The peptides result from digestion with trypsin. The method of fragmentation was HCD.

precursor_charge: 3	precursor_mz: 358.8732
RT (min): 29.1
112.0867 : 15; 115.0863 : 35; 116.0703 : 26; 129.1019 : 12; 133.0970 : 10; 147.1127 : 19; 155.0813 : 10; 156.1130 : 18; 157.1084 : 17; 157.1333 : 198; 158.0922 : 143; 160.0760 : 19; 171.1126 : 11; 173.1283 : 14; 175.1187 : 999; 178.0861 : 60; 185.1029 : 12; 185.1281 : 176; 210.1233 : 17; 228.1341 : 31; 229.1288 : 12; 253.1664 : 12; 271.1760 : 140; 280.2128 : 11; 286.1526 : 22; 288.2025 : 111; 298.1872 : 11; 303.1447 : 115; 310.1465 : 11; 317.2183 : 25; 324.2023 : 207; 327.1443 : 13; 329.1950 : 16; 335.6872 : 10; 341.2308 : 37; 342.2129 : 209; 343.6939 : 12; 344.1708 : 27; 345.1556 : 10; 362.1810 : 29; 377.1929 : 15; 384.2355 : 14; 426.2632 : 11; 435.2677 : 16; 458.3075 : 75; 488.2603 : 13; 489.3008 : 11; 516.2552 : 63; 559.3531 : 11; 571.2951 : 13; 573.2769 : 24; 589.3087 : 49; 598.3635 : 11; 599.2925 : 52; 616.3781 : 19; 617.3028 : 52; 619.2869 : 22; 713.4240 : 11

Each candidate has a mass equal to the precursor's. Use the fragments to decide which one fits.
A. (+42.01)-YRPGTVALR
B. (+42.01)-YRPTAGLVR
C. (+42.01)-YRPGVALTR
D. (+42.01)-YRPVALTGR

Selected: A, (+42.01)-YRPGTVALR. How many b and y ions match? 10 for A, 5 for B, 7 for C and 5 for D.

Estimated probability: 99%
Annotation: 175.1187 is y1 | 288.2025 is y2 | 458.3075 is y4 | 559.3531 is y5 | 616.3781 is y6 | 713.4240 is y7 | 435.2677 is y8^2+ | 362.1810 is b2 | 516.2552 is b4 | 617.3028 is b5 | 157.1084 is y1-H2O | 158.0922 is y1-NH3 | 271.1760 is y2-NH3 | 341.2308 is y3-H2O | 342.2129 is y3-NH3 | 598.3635 is y6-H2O | 426.2632 is y8-H2O^2+ | 344.1708 is b2-H2O | 345.1556 is b2-NH3 | 599.2925 is b5-H2O | 178.0861 is a1 | 488.2603 is a4 | 589.3087 is a5 | 155.0813 is int(PG) | 157.1333 is int(AL-CO) | 171.1126 is int(VA) | 185.1281 is int(AL) | 112.0867 is immonium R-NH3